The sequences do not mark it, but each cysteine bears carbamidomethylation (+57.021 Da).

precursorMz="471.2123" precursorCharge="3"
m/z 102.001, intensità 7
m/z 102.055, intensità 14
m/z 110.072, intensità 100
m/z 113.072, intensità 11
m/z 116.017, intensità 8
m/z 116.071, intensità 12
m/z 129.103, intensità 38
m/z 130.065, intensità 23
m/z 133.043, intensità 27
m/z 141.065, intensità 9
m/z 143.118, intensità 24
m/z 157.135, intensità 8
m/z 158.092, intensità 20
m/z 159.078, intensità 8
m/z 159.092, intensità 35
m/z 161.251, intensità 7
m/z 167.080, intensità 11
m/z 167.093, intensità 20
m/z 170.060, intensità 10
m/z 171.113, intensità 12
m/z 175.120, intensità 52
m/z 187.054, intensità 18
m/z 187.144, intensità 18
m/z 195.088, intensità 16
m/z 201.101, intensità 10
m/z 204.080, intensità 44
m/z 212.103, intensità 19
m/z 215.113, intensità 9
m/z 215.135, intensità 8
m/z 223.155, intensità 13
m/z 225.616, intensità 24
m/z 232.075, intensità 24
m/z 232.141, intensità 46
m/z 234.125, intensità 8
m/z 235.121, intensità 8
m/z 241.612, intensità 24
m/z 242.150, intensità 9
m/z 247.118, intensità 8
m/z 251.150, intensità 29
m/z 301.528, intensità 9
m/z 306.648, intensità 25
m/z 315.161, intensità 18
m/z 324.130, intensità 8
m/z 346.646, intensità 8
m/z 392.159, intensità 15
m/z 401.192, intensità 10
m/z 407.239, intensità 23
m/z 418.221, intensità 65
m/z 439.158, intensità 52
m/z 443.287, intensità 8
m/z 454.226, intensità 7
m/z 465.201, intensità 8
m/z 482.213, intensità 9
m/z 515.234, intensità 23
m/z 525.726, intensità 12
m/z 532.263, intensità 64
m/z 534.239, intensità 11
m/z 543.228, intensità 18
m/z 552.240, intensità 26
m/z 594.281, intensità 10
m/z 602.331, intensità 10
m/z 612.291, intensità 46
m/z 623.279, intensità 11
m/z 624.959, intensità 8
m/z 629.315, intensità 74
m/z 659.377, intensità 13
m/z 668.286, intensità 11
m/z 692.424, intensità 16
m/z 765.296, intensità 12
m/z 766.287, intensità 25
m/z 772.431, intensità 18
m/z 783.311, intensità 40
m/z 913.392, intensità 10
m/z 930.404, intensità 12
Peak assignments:
175.120,y(1) +R
232.141,y(2) +G
418.221,y(3) +W
532.263,y(4) +N
629.315,y(5) +P
315.161,y(5)^2
930.404,y(8) +GED
534.239,y(9)^2 +H
232.075,b(2) +CA
482.213,b(4) +IH
241.612,b(4)^2
668.286,b(6) +GE
783.311,b(7) +D
392.159,b(7)^2
158.092,y(1)-17
215.113,y(2)-17
401.192,y(3)-17
201.101,y(3)-17^2
515.234,y(4)-17
612.291,y(5)-17
306.648,y(5)-17^2
913.392,y(8)-17
525.726,y(9)-17^2
765.296,b(7)-18
133.043,a(1)
204.080,a(2)
454.226,a(4)
465.201,precursor-18^3
167.093,internal HG-28
195.088,internal HG
212.103,internal PN
223.155,internal IH-28
251.150,internal IH
324.130,internal HGE
439.158,internal HGED
102.055,immonium E
110.072,immonium H
159.092,immonium W
Peptide: CAIHGEDPNWGR [firm, 98%]
Molecular formula: C59H86N20O19S | Monoisotopic mass: 1410.6099 Da | Share of listed intensity explained: 68% | Cleavages seen: 9 of 11 | Measured neutral mass: 1410.615 Da | Order not fixed by the main ion series: C1-A2, G5-E6

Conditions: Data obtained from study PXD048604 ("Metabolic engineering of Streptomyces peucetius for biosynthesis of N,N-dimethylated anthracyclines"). Species sampled: Streptomyces peucetius subsp. caesius. Peptides were generated by digestion with trypsin. Instrument = Q Exactive HF; fragmentation = HCD.